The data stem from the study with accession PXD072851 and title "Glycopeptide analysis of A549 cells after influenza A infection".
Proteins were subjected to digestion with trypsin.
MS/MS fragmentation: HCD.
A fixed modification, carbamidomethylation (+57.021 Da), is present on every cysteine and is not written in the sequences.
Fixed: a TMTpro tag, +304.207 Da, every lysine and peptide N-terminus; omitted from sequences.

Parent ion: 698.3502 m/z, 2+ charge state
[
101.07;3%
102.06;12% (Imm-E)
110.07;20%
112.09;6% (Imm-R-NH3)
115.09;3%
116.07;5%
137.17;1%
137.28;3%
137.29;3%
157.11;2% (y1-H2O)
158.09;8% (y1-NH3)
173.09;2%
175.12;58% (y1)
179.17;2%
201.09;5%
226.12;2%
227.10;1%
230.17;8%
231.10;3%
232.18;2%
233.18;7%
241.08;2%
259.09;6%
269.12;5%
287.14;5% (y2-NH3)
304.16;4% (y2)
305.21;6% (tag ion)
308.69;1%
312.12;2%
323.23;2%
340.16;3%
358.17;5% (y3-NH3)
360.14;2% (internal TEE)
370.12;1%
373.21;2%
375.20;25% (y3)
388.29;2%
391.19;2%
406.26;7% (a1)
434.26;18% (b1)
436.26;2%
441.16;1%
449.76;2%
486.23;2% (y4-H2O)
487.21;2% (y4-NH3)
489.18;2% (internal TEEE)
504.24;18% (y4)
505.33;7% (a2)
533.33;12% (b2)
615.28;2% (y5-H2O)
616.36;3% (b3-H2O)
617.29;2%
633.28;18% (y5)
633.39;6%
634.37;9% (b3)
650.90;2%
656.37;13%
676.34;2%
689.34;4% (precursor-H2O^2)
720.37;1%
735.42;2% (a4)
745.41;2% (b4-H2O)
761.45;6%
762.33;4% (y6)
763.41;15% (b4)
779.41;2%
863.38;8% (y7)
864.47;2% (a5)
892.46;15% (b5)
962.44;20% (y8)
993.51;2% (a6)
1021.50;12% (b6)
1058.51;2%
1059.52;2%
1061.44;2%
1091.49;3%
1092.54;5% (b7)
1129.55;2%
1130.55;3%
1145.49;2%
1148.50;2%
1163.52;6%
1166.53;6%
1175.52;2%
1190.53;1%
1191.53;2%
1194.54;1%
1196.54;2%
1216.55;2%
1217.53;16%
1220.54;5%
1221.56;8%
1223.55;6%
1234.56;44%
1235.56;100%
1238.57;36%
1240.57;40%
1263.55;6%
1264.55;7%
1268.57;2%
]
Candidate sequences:
1. EVTEEEAER: 99%
PTMs: only the fixed ones | Formula: C51[13C]7H95N13[15N]2O24 | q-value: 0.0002 | Source protein: Centrosomal protein of 131 kDa (CEP131, Q9UPN4) | Protein positions: 255-263 | Species: Homo sapiens | Precursor neutral mass: 1394.686 Da | Order not fixed by the main ion series: none